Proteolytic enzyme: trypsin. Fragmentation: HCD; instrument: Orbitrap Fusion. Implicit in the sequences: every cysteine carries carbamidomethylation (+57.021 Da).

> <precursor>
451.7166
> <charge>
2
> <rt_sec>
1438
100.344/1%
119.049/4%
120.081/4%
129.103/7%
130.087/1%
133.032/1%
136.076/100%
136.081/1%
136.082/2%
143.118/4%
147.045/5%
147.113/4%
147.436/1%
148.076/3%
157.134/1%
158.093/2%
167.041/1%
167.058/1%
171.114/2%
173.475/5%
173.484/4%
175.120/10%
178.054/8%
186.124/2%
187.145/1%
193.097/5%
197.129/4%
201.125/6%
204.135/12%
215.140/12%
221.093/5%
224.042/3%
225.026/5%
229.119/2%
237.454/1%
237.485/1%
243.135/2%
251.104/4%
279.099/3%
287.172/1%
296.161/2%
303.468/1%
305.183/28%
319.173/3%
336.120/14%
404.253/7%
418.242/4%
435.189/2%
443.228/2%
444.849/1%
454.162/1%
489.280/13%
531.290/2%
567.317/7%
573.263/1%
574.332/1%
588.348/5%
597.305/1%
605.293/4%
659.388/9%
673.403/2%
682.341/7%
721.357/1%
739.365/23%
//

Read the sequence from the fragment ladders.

Precursor: m/z 451.7166; charge: 2+; neutral mass: 901.419 Da.

y ions in order from the C-terminus, measured from water plus a proton (19.018):
y1 147.113: +128.095 = K
y2 204.135: +57.022 = G
y3 305.183: +101.048 = T
y4 404.253: +99.070 = V
y5 567.317: +163.064 = Y
y6 682.341: +115.024 = D
y7 739.365: +57.024 = G
Interval from the last y ion to the full peptide (MH+): 163.06 = Y

b series, N-terminal end first, starting from the mass of a proton (1.007):
b2 221.093: +220.086 = perhaps G + Y (order unknown)
b3 336.120: +115.027 = D

matched_peptide = YGDYVTGK; calculated_mass = 901.418 Da.

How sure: secure
Matched peaks: 129.103: y1-H2O; 130.087: y1-NH3; 136.076: immonium Y; 147.113: y1; 186.124: y2-H2O; 193.097: a2; 201.125: VT internal; 204.135: y2; 221.093: b2; 251.104: DY-CO internal; 279.099: DY internal; 287.172: y3-H2O; 305.183: y3; 336.120: b3; 404.253: y4; 435.189: GDYV internal; 567.317: y5; 682.341: y6; 721.357: y7-H2O; 739.365: y7